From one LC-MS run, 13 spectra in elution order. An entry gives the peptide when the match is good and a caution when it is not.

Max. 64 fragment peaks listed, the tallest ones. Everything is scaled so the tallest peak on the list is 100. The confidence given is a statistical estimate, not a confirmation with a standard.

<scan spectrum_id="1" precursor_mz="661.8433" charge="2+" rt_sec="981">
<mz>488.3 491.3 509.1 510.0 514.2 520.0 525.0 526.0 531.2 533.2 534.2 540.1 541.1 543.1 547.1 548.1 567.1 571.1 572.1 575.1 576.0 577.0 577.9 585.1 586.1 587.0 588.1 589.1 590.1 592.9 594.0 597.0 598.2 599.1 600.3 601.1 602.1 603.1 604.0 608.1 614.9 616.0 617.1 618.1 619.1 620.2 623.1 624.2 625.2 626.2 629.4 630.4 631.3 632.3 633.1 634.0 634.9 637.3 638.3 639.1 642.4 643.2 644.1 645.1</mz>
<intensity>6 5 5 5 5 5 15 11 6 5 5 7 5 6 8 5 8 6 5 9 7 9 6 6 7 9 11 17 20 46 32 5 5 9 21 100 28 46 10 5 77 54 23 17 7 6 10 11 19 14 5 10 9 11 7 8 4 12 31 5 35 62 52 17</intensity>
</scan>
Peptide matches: unknown

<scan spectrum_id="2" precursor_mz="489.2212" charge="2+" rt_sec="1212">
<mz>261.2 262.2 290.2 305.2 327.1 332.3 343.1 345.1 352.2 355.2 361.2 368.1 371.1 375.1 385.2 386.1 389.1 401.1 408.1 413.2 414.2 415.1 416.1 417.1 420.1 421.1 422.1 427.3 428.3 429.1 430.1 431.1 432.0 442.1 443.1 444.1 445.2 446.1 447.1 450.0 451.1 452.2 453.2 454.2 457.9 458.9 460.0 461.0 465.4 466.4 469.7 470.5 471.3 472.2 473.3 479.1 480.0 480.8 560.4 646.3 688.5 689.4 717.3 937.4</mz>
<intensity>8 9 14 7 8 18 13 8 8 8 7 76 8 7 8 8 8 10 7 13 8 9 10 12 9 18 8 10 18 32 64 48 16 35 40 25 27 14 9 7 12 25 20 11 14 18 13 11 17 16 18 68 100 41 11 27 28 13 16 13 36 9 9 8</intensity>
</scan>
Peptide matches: no peptide assigned

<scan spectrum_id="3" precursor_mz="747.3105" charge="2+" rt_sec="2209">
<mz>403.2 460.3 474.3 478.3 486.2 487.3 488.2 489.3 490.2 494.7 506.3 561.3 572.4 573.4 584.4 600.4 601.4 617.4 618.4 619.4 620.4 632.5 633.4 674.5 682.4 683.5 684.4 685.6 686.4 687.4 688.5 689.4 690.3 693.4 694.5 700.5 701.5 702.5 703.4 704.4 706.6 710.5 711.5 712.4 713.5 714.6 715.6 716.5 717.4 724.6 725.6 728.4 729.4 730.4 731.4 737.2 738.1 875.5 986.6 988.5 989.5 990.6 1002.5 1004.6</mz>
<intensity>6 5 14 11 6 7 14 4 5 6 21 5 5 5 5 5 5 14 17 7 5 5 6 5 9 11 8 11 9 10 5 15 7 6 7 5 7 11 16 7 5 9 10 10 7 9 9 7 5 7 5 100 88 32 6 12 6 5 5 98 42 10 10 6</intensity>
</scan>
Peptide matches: {"GP(+15.99)DGYP(+15.99)GEAGSP(+15.99)GER": "35%"}
Peak annotations: 474.3 (y4), 478.3 (a5), 488.2 (b5-H2O), 494.7 (y10++), 506.3 (b5), 561.3 (y5), 600.4 (y6-H2O), 618.4 (y6), 689.4 (y7), 690.3 (y7 isotope), 875.5 (y9), 988.5 (y10), 989.5 (y10 isotope), 1002.5 (b11-H2O)

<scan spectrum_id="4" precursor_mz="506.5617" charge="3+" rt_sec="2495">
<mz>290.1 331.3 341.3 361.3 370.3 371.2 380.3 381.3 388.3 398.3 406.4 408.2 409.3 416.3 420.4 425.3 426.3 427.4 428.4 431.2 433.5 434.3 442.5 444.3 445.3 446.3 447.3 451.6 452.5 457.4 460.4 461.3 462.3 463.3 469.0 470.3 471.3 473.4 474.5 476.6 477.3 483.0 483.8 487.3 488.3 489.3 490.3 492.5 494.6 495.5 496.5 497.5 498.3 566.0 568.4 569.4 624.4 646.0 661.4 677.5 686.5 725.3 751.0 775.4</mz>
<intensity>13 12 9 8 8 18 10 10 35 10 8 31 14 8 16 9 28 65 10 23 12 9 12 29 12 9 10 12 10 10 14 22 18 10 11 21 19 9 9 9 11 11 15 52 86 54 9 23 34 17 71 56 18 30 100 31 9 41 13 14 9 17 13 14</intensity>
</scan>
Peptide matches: {"QVC(+57.02)EPENPC(+71.04)KDK": "45%"}
Peak annotations: 388.3 (y6++ or b3), 566.0 (y9++), 646.0 (y10++), 661.4 (y5), 686.5 (b11++ or y11-H2O++), 775.4 (y6)

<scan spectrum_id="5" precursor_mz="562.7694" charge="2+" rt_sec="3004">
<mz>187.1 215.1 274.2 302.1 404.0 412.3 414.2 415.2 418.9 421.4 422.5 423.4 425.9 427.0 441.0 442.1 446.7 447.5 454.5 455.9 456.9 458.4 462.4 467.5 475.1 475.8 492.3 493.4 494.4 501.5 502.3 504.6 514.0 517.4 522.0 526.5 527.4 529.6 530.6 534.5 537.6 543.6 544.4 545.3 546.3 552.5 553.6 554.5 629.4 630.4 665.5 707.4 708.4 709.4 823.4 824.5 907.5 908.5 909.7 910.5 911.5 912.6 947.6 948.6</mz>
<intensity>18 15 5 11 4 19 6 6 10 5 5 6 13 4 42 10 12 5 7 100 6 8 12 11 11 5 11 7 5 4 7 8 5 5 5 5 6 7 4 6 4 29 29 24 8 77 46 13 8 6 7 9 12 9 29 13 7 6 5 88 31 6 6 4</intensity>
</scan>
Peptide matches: {"TISPM(+15.99)VM(+15.99)DAK": "20%", "TISP(+15.99)MVM(+15.99)DAK": "10%", "TISP(+15.99)M(+15.99)VMDAK": "10%"}
The site of the modification is ambiguous.
Peak annotations (top candidate): 187.1 (a2), 215.1 (b2), 274.2 (a3), 302.1 (b3), 412.3 (y7++), 455.9 (y8++), 823.4 (y7), 824.5 (y7 isotope), 907.5 (b8), 910.5 (y8), 911.5 (y8 isotope)

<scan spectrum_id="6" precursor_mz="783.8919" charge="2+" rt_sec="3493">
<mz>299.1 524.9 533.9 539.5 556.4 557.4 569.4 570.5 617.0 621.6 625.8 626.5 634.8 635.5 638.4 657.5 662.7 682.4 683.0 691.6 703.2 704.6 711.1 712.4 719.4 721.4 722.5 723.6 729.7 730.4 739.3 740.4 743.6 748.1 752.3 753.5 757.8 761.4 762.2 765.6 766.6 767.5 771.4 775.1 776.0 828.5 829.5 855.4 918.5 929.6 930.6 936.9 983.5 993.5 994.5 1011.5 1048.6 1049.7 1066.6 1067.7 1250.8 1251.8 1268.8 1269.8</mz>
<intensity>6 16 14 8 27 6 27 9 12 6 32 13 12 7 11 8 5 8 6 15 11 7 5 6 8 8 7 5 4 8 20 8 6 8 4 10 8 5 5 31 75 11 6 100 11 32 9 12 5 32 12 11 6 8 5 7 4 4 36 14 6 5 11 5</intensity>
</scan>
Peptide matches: {"NALW(+15.99)HTGNTPGQVR": "75%"}
Peak annotations: 299.1 (b3), 524.9 (y10-H2O++), 533.9 (y10++), 556.4 (y5), 557.4 (y5 isotope), 625.8 (y11-H2O++), 634.8 (y11++), 638.4 (b5), 657.5 (y6), 682.4 (y12-H2O++), 691.6 (y12++), 721.4 (b6-H2O), 753.5 (y7-H2O), 771.4 (y7), 775.1 (parent-H2O++), 828.5 (y8), 829.5 (y8 isotope), 929.6 (y9), 930.6 (y9 isotope), 983.5 (a9), 993.5 (b9-H2O), 1011.5 (b9), 1048.6 (y10-H2O), 1049.7 (y10-NH3), 1066.6 (y10), 1067.7 (y10 isotope), 1250.8 (y11-H2O), 1251.8 (y11-H2O isotope), 1268.8 (y11), 1269.8 (y11 isotope)

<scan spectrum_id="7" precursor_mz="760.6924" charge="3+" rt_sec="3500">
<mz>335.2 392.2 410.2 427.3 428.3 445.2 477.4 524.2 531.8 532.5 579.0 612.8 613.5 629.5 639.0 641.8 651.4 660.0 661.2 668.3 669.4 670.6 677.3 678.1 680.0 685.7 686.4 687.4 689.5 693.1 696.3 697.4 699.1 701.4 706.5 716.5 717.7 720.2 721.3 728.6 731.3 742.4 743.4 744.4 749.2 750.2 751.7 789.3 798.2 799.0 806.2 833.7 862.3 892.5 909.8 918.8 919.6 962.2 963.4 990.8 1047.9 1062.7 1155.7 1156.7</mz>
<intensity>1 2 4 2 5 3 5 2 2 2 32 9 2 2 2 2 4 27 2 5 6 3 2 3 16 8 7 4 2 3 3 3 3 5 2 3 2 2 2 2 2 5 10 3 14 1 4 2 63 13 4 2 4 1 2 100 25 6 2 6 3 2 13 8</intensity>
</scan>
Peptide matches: {"GENGSP(+15.99)GAPGAP(+15.99)GHP(+15.99)GPP(+15.99)GPVGPAGK": "50%", "GENGSP(+15.99)GAPGAP(+15.99)GHP(+15.99)GPPGP(+15.99)VGPAGK": "5%", "GENGSP(+15.99)GAPGAP(+15.99)GHP(+15.99)GPPGPVGP(+15.99)AGK": "5%", "GENGSP(+15.99)GAP(+15.99)GAPGHP(+15.99)GPP(+15.99)GPVGPAGK": "5%"}
The site of the modification is ambiguous.
Peak annotations (top candidate): 445.2 (b5), 612.8 (y21+++), 668.3 (b8-H2O), 743.4 (b17++), 749.2 (y17++), 798.2 (y18++), 833.7 (y19++), 918.8 (y21++), 962.2 (y22++)

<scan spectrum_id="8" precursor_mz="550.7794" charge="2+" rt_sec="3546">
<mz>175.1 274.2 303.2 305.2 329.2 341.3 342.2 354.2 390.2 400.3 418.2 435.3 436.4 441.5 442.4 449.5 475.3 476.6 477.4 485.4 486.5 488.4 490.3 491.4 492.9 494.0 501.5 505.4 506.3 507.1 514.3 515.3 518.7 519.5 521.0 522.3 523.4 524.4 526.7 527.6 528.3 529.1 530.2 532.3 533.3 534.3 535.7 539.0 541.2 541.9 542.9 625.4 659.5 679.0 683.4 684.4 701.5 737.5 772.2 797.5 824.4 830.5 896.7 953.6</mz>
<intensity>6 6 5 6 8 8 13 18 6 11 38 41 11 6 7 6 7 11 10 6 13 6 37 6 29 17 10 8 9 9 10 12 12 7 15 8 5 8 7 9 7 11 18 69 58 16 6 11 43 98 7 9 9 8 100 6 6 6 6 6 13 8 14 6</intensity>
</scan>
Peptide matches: unknown

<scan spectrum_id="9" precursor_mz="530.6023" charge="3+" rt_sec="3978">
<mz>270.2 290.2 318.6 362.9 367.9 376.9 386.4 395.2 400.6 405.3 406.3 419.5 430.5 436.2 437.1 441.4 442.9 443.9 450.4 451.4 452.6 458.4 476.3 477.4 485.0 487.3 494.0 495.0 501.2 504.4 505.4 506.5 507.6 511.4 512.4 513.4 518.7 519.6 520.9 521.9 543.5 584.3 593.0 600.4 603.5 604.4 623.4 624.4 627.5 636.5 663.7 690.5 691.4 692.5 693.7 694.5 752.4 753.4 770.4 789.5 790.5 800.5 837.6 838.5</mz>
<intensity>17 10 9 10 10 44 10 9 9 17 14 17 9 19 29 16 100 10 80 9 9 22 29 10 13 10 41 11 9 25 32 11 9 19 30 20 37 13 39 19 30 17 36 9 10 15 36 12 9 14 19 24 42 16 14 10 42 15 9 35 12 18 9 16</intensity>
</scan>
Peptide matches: {"KDHSGQVFSVVSN(+0.98)GK": "98%"}
PTMs: deamidation on N13
Backbone bonds with an ion: 6 of 14
Peak annotations: 376.9 (b7++), 450.4 (b8++), 494.0 (b9++), 505.4 (y5), 506.5 (y5 isotope), 543.5 (b10++), 593.0 (b11++), 604.4 (y6), 636.5 (b12++), 691.4 (y7), 692.5 (y7 isotope), 752.4 (b7), 753.4 (b7 isotope), 838.5 (y8)

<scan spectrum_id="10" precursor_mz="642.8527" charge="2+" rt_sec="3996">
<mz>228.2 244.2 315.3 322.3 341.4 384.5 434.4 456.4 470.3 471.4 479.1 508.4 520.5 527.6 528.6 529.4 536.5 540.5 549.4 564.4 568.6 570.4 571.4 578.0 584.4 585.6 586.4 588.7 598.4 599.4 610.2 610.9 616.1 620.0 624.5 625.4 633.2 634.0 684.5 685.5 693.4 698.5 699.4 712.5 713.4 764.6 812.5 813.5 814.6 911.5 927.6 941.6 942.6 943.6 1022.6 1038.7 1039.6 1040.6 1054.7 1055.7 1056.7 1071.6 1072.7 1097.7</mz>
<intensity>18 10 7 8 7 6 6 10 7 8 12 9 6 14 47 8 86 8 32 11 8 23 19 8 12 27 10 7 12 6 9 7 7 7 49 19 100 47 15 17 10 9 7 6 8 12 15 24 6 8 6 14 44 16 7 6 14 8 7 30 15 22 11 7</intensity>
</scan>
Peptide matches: {"MVP(+15.99)LLN(+0.98)KNNPK": "25%", "M(+15.99)VPLLNKN(+0.98)NPK": "25%", "M(+15.99)VPLLN(+0.98)KNNPK": "5%"}
The site of the modification is ambiguous.
Peak annotations (top candidate): 244.2 (y2), 341.4 (y3-NH3), 471.4 (y8++), 570.4 (b5), 685.5 (b6), 698.5 (y6-NH3), 813.5 (b7), 814.6 (b7 isotope), 927.6 (b8), 941.6 (y8), 1054.7 (y9)

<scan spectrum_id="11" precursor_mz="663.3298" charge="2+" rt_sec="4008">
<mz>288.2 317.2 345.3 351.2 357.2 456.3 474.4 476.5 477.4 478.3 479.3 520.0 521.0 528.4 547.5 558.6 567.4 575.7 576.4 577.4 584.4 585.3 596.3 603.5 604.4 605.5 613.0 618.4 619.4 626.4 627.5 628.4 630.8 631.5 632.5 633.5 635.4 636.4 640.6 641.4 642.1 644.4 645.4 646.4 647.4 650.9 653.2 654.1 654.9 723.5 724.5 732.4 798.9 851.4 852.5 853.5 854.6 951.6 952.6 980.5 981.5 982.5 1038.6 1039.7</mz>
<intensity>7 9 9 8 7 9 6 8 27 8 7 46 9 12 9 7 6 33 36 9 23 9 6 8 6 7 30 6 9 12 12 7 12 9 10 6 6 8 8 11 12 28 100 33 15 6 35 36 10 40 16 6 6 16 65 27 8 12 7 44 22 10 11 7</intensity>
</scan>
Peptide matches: {"TGESVEFVC(+57.02)K(+14.02)R": "60%", "TGESVEFVC(+57.02)KR(+14.02)": "30%"}
The site of the modification is ambiguous.
Peak annotations (top candidate): 288.2 (b3), 317.2 (y2), 357.2 (b4-H2O), 456.3 (b5-H2O), 474.4 (b5), 476.5 (y7++), 477.4 (y3), 478.3 (y3 isotope), 520.0 (y8++), 576.4 (y4), 577.4 (y4 isotope), 584.4 (y9++), 603.5 (b6), 613.0 (y10++), 654.1 (parent-H2O++), 723.5 (y5), 724.5 (y5 isotope), 732.4 (b7-H2O), 852.5 (y6), 853.5 (y6 isotope), 951.6 (y7), 952.6 (y7 isotope), 1038.6 (y8), 1039.7 (y8 isotope)

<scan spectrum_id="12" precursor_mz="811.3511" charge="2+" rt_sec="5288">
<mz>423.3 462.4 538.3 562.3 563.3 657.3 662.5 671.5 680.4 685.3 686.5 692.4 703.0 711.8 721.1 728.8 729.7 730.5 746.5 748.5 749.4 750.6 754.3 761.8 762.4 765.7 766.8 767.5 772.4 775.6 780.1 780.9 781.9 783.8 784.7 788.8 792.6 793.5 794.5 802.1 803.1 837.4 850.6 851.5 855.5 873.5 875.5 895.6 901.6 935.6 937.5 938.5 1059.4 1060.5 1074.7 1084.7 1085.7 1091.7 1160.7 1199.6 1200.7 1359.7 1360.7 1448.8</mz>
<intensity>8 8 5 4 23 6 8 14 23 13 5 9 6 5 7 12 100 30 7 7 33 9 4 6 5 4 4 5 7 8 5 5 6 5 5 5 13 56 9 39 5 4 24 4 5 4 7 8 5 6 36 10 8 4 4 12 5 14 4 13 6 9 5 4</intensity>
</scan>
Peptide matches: {"VYC(+57.02)DFSTGETC(+71.04)IR": "70%"}
Peak annotations: 423.3 (b3), 462.4 (y3), 538.3 (b4), 563.3 (y4), 657.3 (a5), 671.5 (y11-H2O++), 680.4 (y11++), 685.3 (b5), 692.4 (y5), 749.4 (y6), 750.6 (y6 isotope), 754.3 (b6-H2O), 772.4 (b6), 802.1 (parent-H2O++), 850.6 (y7), 851.5 (y7 isotope), 855.5 (b7-H2O), 873.5 (b7), 937.5 (y8), 938.5 (y8 isotope), 1059.4 (b9), 1060.5 (b9 isotope), 1084.7 (y9), 1085.7 (y9 isotope), 1199.6 (y10), 1200.7 (y10 isotope), 1359.7 (y11), 1360.7 (y11 isotope)

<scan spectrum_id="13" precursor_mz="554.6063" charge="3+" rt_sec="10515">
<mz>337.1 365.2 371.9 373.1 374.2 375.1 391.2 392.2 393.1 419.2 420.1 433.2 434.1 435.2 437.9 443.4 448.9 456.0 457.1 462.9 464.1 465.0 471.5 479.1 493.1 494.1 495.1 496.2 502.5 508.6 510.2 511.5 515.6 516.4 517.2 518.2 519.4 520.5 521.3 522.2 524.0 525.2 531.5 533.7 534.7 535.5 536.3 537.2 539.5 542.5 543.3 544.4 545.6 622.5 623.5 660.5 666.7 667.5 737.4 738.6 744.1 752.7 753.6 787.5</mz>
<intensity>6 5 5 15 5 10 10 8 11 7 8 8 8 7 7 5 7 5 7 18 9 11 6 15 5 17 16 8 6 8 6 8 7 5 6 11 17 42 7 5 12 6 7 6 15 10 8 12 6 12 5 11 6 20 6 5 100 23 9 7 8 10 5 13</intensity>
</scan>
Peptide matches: {"LAQM(+15.99)ERENQQLER picked at isotope +1": "55%"}
Peak annotations: 537.2 (y8++), 787.5 (y6)

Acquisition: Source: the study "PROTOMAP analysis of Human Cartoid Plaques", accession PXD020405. Species: Homo sapiens. The sample: material: carotid atherosclerotic plaque tissue; clinical group: carotid atherosclerosis; method: SDS-PAGE in-gel tryptic digest, label-free LC-MS/MS; fraction: gel band 3. Proteolysis was carried out with trypsin. The spectra were recorded with CID fragmentation. MS2 resolution: low (0.5 m/z tolerance).